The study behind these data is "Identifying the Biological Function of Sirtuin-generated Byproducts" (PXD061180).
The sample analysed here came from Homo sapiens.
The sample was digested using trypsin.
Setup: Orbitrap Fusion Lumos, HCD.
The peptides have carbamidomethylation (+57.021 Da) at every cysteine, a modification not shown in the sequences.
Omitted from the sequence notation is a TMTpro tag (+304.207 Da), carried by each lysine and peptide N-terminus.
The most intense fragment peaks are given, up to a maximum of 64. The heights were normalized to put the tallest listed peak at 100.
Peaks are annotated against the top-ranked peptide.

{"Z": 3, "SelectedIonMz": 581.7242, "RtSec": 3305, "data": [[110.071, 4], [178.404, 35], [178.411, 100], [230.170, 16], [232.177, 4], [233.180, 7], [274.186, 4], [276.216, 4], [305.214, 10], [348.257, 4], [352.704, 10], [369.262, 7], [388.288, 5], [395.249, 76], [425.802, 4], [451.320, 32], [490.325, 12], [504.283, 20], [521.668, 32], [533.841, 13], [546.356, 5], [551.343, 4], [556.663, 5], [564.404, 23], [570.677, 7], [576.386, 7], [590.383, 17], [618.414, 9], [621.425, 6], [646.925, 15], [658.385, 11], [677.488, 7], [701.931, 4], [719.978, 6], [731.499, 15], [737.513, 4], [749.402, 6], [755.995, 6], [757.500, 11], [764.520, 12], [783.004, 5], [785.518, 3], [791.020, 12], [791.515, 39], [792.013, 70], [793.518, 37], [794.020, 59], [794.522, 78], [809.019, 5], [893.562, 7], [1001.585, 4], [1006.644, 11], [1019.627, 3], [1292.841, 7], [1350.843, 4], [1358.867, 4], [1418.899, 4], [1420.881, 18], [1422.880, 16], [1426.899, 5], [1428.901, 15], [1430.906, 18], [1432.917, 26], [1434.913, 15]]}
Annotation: [(451.320, "y1 +K"), (564.404, "y2 +L"), (677.488, "y3 +L"), (764.520, "y4 +S"), (893.562, "y5 +E"), (1006.644, "y6 +L"), (737.513, "b1 +K"), (369.262, "b1++"), (425.802, "b2++ +L"), (490.325, "b3++ +E"), (533.841, "b4++ +S"), (590.383, "b5++ +L"), (1292.841, "b6 +L"), (646.925, "b6++"), (305.214, "cleaved tag")]
Peptide call: KLESLLK
Confidence: very strong
Alternative assignments: none
Error: +1.2 ppm; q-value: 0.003; Protein: 1-phosphatidylinositol 4,5-bisphosphate phosphodiesterase eta-1 (PLCH1, Q4KWH8); Position in protein: 494-500; Species: Homo sapiens